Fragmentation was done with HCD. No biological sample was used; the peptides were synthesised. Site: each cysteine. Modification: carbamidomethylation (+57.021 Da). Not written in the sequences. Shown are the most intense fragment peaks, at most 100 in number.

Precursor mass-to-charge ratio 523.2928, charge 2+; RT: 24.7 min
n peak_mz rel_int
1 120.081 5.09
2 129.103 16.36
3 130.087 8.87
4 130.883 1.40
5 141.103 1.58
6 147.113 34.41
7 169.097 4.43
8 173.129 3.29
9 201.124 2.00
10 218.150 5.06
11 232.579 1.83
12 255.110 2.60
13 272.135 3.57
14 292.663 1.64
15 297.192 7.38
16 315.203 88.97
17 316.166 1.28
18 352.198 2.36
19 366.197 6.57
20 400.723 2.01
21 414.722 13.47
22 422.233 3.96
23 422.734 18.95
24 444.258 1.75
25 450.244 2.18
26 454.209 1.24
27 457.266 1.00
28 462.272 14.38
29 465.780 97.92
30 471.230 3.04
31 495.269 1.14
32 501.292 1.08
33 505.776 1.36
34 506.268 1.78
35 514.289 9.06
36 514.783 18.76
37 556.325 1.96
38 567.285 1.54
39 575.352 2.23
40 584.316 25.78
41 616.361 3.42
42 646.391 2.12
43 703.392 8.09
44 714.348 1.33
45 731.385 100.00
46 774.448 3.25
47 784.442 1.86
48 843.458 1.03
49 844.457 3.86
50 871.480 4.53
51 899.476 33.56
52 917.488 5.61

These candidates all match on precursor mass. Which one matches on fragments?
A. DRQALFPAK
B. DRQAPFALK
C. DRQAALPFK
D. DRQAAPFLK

A

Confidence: very high
Peak annotations: 147.11: y1 +K, 218.15: y2 +A, 315.20: y3 +P, 462.27: y4 +F, 575.35: y5 +L, 646.39: y6 +A, 774.45: y7 +Q, 465.78: y8^2 +R, 272.14: b2 +DR, 471.23: b4 +QA, 584.32: b5 +L, 292.66: b5^2, 731.39: b6 +F, 366.20: b6^2, 414.72: b7^2 +P, 899.48: b8 +A, 450.24: b8^2, 129.10: y1-H2O, 130.09: y1-NH3, 201.12: y2-NH3, 297.19: y3-H2O, 444.26: y4-H2O, 457.27: y8-NH3^2, 255.11: b2-NH3, 454.21: b4-NH3, 567.29: b5-NH3, 556.33: a5, 703.39: a6, 871.48: a8, 514.29: parent-H2O^2, 514.78: parent-NH3^2, 141.10: int PA-CO, 169.10: int PA, 316.17: int FPA, 120.08: imm(F)